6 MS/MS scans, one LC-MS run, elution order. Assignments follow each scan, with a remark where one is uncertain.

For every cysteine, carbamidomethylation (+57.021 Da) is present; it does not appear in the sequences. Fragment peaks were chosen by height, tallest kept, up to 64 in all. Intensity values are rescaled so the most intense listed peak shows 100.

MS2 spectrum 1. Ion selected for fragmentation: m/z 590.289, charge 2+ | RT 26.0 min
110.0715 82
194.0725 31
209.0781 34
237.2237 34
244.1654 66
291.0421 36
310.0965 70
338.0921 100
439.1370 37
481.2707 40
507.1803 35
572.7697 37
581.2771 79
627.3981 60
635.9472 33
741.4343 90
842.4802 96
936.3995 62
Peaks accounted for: nothing assigned
Call: no peptide assigned
Observed mass: 1178.563 Da

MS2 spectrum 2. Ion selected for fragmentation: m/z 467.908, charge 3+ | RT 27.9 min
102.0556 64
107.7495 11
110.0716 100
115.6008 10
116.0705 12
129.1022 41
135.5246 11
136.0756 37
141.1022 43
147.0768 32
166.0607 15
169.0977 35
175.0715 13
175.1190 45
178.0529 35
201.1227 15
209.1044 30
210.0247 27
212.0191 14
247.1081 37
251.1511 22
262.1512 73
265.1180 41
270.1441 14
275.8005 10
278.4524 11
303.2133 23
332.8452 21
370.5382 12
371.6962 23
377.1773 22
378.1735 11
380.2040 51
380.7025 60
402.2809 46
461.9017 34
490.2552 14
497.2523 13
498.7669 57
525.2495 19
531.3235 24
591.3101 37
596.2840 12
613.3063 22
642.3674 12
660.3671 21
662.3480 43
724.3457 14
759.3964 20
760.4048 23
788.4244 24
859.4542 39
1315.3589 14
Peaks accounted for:
102.0556  a1
110.0716  Imm-H
136.0756  Imm-Y
175.1190  y1
209.1044  int. HA
251.1511  int. LH
265.1180  a2
303.2133  y2
332.8452  y8³⁺
370.5382  y9³⁺
402.2809  y3
461.9017  prec-H2O³⁺
490.2552  y8-NH3²⁺
498.7669  y8²⁺
525.2495  b4-H2O
531.3235  y4
596.2840  b5-H2O
660.3671  y5
724.3457  b6-H2O
788.4244  y6
859.4542  y7
Call: EYLHAQEEVKR [very high]
Share of listed intensity explained: 46%
Cleavages seen: 9 of 10
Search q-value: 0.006
Observed mass: 1400.702 Da

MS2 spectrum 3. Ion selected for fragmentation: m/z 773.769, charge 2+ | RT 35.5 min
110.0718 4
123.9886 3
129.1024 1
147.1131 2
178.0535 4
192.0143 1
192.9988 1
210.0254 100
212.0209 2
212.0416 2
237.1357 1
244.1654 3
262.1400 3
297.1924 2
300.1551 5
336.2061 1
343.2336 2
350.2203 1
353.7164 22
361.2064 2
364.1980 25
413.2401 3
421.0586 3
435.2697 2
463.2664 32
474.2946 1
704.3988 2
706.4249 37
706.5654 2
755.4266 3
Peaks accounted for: nothing assigned
Call: unidentified
Observed mass: 1545.523 Da

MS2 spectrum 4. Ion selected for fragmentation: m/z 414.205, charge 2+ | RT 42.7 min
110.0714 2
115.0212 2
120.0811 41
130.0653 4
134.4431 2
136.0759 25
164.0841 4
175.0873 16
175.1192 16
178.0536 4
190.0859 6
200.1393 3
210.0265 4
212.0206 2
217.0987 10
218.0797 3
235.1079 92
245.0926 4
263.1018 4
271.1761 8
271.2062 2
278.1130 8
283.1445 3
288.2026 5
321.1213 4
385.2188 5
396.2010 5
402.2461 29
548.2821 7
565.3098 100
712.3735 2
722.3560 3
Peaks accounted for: nothing assigned
Call: none found
Observed mass: 826.395 Da

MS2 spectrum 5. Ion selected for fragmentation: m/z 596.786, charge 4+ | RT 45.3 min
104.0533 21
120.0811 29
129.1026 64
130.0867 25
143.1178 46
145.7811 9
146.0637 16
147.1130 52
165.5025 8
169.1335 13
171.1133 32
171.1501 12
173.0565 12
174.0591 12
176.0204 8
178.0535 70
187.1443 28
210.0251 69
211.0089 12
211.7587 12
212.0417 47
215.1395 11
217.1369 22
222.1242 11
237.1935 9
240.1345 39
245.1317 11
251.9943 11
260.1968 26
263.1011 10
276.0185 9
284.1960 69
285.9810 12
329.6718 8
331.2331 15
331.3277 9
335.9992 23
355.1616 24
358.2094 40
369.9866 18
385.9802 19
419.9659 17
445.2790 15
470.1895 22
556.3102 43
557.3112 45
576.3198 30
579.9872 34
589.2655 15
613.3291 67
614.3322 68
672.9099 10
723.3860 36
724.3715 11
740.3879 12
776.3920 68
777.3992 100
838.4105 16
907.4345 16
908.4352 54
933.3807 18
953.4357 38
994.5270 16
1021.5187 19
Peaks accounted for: nothing assigned
Call: none found
Observed mass: 2383.115 Da

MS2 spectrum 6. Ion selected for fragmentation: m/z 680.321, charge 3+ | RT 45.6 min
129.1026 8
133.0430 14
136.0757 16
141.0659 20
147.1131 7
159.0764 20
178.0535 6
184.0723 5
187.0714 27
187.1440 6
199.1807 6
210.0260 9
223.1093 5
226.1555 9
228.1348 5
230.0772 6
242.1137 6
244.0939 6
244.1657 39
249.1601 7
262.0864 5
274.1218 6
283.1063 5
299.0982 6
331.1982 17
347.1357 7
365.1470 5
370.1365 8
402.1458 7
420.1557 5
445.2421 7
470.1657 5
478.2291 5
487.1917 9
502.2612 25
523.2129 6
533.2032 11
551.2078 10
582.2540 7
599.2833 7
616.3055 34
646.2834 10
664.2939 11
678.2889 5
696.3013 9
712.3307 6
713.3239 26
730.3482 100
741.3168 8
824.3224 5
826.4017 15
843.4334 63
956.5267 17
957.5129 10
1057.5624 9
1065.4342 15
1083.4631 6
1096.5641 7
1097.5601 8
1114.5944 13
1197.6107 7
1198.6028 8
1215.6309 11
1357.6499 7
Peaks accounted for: nothing assigned
Call: no confident match
Observed mass: 2037.941 Da

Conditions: enzyme=trypsin. Fragment spectra were generated by HCD and measured on Q Exactive.